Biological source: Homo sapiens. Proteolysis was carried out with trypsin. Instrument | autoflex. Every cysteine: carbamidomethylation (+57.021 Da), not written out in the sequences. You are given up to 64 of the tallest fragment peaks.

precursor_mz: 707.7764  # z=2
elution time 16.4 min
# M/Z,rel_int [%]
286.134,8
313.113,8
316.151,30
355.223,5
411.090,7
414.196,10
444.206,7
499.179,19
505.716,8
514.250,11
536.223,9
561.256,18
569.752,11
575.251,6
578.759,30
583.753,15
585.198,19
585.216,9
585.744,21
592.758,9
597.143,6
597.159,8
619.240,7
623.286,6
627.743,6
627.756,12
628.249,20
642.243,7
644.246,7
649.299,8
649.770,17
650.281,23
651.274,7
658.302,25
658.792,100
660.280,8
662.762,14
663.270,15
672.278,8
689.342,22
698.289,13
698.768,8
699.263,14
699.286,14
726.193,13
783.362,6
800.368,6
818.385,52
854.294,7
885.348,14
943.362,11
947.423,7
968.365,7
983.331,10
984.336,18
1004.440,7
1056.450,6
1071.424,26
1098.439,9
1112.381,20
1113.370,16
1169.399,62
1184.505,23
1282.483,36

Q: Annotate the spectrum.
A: 561.256 -> y5, 689.342 -> y6, 818.385 -> y7, 947.423 -> y8, 1004.440 -> y9, 411.090 -> b4, 597.159 -> b6, 726.193 -> b7, 854.294 -> b8, 983.331 -> b9, 1112.381 -> b10, 1169.399 -> b11, 585.198 -> b11^2+, 1282.483 -> b12, 286.134 -> y3-NH3, 414.196 -> y4-H2O, 800.368 -> y7-H2O, 313.113 -> b4-H3PO4, 499.179 -> b6-H3PO4, 885.348 -> b9-H3PO4, 1071.424 -> b11-H3PO4, 536.223 -> b11-H3PO4^2+, 1184.505 -> b12-H3PO4, 592.758 -> b12-H3PO4^2+, 658.792 -> p-H3PO4^2+, 698.768 -> p-H2O^2+, 699.263 -> p-NH3^2+, 444.206 -> int(GEEK)

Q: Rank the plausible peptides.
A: GADS(ph)GEEKEEGIN, probability 0.99

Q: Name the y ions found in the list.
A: y5, y6, y7, y8 and y9.

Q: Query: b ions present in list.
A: b4, b6, b7, b8, b9, b10, b11 and b12.